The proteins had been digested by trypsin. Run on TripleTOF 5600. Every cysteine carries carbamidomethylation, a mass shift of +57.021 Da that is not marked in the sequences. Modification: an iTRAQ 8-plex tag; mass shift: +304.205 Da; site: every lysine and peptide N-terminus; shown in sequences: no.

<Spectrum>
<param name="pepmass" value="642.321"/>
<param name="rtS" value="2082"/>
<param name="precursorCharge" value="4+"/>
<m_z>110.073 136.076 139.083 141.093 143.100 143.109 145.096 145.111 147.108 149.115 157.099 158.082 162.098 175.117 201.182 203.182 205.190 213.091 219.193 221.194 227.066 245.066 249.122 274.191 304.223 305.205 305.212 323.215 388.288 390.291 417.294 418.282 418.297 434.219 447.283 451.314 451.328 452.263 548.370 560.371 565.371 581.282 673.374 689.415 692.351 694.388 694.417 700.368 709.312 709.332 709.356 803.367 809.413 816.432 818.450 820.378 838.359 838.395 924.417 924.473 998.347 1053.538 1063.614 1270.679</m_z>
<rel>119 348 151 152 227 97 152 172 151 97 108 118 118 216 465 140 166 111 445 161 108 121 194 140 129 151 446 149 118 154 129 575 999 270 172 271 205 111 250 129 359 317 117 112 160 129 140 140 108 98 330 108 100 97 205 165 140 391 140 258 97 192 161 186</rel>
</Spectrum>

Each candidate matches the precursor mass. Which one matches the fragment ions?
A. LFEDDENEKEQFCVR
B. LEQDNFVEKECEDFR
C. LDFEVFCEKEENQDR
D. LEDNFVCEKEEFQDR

Option A.

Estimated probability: 0.99
Fragment matches:
418.297 → b1
305.212 → intact tag
838.395 → y6
565.371 → b2
709.356 → y5
581.282 → y4
434.219 → y3
924.473 → b5
175.117 → y1
1270.679 → y7
820.378 → y6-H2O
274.191 → y2
694.417 → b3
700.368 → y8²⁺